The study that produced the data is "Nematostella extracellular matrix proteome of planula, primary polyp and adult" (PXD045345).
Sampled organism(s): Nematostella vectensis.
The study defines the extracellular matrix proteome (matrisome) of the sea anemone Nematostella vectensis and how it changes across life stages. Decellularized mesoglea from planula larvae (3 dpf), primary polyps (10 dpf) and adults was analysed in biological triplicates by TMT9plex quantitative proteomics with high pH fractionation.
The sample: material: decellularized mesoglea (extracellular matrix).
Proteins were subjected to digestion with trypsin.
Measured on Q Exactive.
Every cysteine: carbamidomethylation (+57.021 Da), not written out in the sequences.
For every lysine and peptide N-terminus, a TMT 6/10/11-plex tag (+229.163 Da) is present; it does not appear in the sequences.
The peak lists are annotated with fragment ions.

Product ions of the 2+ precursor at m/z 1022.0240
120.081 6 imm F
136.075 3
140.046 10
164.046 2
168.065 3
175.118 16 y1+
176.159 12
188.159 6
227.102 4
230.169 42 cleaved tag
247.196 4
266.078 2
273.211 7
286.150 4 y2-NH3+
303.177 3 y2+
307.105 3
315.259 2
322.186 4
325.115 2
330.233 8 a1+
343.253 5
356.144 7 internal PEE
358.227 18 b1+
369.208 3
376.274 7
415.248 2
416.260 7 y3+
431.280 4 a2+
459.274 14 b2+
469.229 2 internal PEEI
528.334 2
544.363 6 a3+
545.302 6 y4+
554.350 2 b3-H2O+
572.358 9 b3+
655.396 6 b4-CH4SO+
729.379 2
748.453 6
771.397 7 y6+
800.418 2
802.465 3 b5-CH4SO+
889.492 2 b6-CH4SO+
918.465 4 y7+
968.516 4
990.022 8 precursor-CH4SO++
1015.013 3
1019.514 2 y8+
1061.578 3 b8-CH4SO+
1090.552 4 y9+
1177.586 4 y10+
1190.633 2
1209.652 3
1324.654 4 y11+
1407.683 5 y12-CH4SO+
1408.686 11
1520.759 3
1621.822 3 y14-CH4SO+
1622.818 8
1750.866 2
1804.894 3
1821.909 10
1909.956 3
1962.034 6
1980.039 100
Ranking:
1) QTLM[+15.9949]FSATFPEEIQR 99%
Elemental formula: C88[13C]4H144N21[15N]O28S; Calculated monoisotopic mass: 2042.0346 Da; Precursor error: -0.5 ppm; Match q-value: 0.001; Precursor neutral mass: 2042.033 Da; Order not shown by the fragments: P10-E11